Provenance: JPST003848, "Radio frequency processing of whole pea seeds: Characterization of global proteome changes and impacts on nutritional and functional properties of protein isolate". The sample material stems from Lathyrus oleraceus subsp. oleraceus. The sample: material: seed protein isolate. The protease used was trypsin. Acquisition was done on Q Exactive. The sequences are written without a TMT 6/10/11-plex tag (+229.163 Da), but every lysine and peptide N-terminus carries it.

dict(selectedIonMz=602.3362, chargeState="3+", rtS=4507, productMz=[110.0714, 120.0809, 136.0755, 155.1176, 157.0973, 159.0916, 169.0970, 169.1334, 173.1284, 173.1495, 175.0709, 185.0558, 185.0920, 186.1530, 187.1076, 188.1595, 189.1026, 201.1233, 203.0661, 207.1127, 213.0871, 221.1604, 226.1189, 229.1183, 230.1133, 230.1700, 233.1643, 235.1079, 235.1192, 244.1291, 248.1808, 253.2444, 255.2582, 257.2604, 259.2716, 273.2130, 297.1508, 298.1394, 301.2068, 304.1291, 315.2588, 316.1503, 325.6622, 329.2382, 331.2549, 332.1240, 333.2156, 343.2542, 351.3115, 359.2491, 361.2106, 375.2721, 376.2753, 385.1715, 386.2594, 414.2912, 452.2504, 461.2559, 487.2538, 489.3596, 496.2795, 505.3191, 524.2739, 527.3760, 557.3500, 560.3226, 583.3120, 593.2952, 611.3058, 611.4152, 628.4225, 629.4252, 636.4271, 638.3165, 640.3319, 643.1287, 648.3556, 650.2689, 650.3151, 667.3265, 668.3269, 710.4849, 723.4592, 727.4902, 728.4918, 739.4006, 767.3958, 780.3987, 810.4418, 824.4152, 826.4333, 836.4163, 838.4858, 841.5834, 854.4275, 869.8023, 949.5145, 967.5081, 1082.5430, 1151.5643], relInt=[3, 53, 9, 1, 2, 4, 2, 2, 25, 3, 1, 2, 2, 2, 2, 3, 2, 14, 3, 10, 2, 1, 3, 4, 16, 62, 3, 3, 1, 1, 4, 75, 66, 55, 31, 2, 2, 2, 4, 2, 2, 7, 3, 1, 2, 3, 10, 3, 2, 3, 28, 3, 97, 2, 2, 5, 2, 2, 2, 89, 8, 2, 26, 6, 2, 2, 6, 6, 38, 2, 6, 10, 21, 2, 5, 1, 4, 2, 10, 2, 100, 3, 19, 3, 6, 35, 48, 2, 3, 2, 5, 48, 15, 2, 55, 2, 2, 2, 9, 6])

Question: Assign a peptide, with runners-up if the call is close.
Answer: MYSGVSLDSFLK - 99%

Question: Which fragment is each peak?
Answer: 668.3269 b4, 376.2753 y1, 489.3596 y2, 230.1700 intact tag, 854.4275 b6, 120.0809 imm F, 767.3958 b5, 836.4163 b6-18, 611.3058 b3, 739.4006 a5, 361.2106 b1, 524.2739 b2, 173.1284 internal SL-28, 636.4271 y3, 723.4592 y4, 838.4858 y5, 201.1233 internal SL, 207.1127 internal SF-28, 650.3151 b4-18, 333.2156 a1, 136.0755 imm Y, 1082.5430 b8, 496.2795 a2, 316.1503 internal SLD, 1151.5643 b9-18, 583.3120 a3, 593.2952 b3-18, 826.4333 a6, 640.3319 a4, 229.1183 internal LD, 226.1189 internal SGV-18, 359.2491 y1-17, 203.0661 internal DS, 235.1079 internal SF, 298.1394 internal SLD-18, 967.5081 b7, 169.0970 internal VS-18, 157.0973 internal GV, 187.1076 internal VS, 185.0558 internal DS-18, 244.1291 internal SGV, 175.0709 internal DS-28